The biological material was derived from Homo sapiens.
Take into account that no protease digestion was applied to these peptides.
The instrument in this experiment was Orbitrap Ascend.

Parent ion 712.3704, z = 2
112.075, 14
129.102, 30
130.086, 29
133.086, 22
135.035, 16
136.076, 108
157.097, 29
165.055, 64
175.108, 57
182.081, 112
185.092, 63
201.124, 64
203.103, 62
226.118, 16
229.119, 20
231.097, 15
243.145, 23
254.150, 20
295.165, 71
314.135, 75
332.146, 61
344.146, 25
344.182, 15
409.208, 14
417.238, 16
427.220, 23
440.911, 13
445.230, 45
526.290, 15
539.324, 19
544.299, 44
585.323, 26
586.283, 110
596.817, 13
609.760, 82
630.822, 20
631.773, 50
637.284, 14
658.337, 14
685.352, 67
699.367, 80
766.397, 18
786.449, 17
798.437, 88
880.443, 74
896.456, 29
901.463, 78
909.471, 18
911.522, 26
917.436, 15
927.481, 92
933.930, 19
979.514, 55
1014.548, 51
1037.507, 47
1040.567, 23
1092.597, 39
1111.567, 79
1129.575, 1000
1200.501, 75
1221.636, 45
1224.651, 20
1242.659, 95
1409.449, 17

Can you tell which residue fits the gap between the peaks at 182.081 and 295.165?
A difference of 113.084 is observed; it matches leucine or isoleucine (L/I), residue mass 113.084.

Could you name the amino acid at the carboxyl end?
Y, tyrosine.

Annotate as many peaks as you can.
m/z 182.08: y1
m/z 295.17: y2
m/z 766.40: y6
m/z 880.44: y7
m/z 979.51: y8
m/z 1092.60: y9
m/z 1221.64: y10
m/z 203.10: b2
m/z 332.15: b3
m/z 445.23: b4
m/z 544.30: b5
m/z 658.34: b6
m/z 901.46: b8
m/z 1014.55: b9
m/z 1129.58: b10
m/z 1242.66: b11
m/z 185.09: b2-H2O
m/z 314.14: b3-H2O
m/z 427.22: b4-H2O
m/z 526.29: b5-H2O
m/z 1111.57: b10-H2O
m/z 1224.65: b11-H2O
m/z 175.11: a2
m/z 417.24: a4
m/z 201.12: internal DL-CO
m/z 229.12: internal DL
m/z 231.10: internal TE
m/z 243.15: internal NK
m/z 344.15: internal DLD
m/z 344.18: internal TEL
m/z 136.08: immonium Y

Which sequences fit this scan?
TTELVNKDLDIY
Est. probability: 0.99

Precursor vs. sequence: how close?
The calculated value is m/z 712.3694, and the resulting error is +1.4 ppm.

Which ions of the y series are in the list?
y1, y2, y6, y7, y8, y9 and y10.

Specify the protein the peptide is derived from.
DNA repair protein RAD50 (RAD50, Q92878), residues 1113 to 1124.